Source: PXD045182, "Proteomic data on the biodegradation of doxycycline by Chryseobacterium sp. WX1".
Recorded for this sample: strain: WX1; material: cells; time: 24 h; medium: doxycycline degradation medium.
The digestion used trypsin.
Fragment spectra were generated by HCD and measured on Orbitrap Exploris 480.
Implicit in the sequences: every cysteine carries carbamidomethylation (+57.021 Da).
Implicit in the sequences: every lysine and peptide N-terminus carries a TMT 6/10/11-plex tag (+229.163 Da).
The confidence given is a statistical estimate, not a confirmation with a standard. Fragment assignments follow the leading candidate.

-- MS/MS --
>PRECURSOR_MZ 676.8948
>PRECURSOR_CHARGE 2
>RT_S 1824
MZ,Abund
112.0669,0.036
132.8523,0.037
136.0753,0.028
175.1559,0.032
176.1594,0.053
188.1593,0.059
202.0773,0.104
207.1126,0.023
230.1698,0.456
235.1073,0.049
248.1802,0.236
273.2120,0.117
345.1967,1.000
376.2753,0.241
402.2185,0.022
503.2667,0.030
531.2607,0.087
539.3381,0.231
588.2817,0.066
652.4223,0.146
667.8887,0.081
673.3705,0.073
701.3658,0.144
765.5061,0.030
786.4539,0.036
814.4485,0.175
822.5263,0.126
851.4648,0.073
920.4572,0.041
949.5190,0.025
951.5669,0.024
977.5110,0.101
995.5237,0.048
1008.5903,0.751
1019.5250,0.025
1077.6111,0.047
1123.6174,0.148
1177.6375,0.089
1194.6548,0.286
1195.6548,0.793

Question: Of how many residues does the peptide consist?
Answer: It has 8 residues.

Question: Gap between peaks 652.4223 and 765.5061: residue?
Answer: Gap of 113.0838 observed, consistent with residue mass 113.0841 for leucine or isoleucine (L/I).

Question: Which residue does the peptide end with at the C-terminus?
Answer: Lysine (K).

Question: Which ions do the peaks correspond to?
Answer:
136.0753 → immonium Y
230.1698 → whole tag
345.1967 → b1+
376.2753 → y1+
402.2185 → b2+
503.2667 → a3+
531.2607 → b3+
539.3381 → y2+
588.2817 → b4+
652.4223 → y3+
667.8887 → precursor-H2O++
673.3705 → a5+
701.3658 → b5+
765.5061 → y4+
786.4539 → a6+
814.4485 → b6+
822.5263 → y5+
949.5190 → a7+
951.5669 → y6+
977.5110 → b7+
1008.5903 → y7+

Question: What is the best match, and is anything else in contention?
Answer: N(+0.98)GEGLLYK [firm]

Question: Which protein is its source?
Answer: DinB family protein (EU348_14585, A0A411DPV2, Chryseobacterium indologenes), residues 139 to 146.

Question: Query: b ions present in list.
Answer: b1, b2, b3, b4, b5, b6 and b7.

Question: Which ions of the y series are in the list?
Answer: y1, y2, y3, y4, y5, y6 and y7.